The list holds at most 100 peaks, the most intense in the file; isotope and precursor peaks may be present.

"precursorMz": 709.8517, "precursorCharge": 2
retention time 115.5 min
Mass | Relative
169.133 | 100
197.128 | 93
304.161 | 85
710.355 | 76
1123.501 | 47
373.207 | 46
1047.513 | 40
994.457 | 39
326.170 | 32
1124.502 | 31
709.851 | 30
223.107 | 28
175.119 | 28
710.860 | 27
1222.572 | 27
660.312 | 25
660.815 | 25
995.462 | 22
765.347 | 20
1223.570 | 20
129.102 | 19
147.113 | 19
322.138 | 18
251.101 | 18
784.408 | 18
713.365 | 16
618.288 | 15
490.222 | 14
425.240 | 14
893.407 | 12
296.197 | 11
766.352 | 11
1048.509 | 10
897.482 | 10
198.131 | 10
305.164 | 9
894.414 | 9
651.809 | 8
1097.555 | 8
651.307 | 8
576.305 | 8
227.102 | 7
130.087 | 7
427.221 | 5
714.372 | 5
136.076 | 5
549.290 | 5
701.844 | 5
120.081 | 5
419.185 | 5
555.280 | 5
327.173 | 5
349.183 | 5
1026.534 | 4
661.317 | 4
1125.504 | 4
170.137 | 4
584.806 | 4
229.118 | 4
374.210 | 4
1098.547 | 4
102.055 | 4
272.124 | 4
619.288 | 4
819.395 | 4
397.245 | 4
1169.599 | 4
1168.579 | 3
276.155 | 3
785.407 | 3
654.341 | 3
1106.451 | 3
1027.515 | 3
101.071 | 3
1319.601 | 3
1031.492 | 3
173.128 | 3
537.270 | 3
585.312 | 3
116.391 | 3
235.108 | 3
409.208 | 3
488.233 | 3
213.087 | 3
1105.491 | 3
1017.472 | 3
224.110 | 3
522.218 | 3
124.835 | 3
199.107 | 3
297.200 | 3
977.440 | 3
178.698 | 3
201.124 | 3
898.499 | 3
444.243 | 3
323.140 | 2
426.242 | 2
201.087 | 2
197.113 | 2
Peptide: VPVETQFQADER (secure, 99%)
Error: +3.6 ppm
Precursor neutral mass: 1417.689 Da
Order taken from the database: none
Fragment ions:
101.071,immonium Q
102.055,immonium E
120.081,immonium F
169.133,a(2)
170.137,a(2) M+1
175.119,y(1)
197.128,b(2)
198.131,b(2) M+1
201.124,VE-28 internal
229.118,VE internal
296.197,b(3)
297.200,b(3) M+1
304.161,y(2)
305.164,y(2) M+1
326.170,PVE internal
327.173,PVE internal M+1
397.245,a(4)
419.185,y(3)
425.240,b(4)
426.242,b(4) M+1
427.221,PVET internal
490.222,y(4)
555.280,PVETQ internal
618.288,y(5)
619.288,y(5) M+1
651.307,y(11)-18^2
651.809,y(11)-17^2
654.341,b(6)
660.312,y(11)^2
660.815,y(11)^2 M+1
661.317,y(11)^2 M+2
709.851,prec^2
765.347,y(6)
766.352,y(6) M+1
893.407,y(7)
894.414,y(7) M+1
977.440,y(8)-17
994.457,y(8)
995.462,y(8) M+1
1105.491,y(9)-18
1123.501,y(9)
1124.502,y(9) M+1
1125.504,y(9) M+2
1222.572,y(10)
1223.570,y(10) M+1
1319.601,y(11)
Probably co-isolated: SYAAEIAHNISSR, 2+, precursor 709.85. Ions: b(2) 251.101, b(3) 322.138, y(3) 349.183, b(5) 522.218, y(5) 576.305, y(6) 713.365, y(7) 784.408, y(9) 1026.534

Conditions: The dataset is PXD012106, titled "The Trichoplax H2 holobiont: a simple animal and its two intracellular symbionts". Origin (species): Trichoplax sp. H2. Sample details: material: whole animals. Protease used: trypsin. Instrument: Q Exactive; fragmentation: HCD.